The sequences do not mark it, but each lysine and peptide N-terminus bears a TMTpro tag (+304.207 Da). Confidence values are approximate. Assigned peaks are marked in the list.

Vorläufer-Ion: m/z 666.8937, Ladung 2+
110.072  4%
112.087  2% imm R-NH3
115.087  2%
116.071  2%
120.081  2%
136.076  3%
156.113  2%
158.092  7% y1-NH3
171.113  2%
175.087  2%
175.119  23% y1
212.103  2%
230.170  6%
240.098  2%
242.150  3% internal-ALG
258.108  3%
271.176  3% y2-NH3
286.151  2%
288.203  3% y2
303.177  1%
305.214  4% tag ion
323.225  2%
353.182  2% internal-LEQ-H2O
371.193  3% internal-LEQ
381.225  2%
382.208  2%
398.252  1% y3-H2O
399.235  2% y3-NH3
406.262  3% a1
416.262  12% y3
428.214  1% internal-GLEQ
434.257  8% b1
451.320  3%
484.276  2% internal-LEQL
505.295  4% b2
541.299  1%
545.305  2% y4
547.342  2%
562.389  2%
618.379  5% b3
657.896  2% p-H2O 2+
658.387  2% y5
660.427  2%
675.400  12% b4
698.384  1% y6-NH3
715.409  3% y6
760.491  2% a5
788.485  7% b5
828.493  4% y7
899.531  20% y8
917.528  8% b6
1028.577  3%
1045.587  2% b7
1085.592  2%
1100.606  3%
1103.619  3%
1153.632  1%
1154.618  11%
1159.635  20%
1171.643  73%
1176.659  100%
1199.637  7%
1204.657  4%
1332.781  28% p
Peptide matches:
1. EALGLEQLR (near certain)
Modified residues: only the fixed ones
Molecular formula: C52[13C]7H102N14[15N]2O18
Bonds covered: 8 of 8
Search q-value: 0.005
Protein: Synemin (SYNM, O15061)
Taxon: Homo sapiens
Measured neutral mass: 1331.773 Da

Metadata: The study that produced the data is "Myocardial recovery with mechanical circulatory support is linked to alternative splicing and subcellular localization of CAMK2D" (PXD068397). Sample origin: Homo sapiens. Cleaved with trypsin. Instrument of acquisition: Q Exactive HF-X. Peaks come from MaxQuant's processed lists, in which most multiply charged fragments are given as 1+.